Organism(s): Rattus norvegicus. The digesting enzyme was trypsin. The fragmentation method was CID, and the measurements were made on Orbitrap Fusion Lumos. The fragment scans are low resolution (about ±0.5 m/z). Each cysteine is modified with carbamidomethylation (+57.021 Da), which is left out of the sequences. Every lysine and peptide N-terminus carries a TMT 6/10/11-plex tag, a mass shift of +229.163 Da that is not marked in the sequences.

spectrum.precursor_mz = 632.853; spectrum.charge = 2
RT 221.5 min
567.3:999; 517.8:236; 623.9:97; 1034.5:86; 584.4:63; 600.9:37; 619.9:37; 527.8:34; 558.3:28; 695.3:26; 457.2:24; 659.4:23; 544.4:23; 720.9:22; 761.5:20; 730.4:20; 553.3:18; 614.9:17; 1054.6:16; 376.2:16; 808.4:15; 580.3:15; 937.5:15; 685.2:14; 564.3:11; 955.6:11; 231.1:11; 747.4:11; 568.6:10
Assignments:
ion	m/z
y2 +VL	231.1
b5	747.4
b8 +TDA	1034.5
prec-H2O++	623.9
Sequence: VLSSMTDAVL
Match confidence: low, 45%
Other contenders: -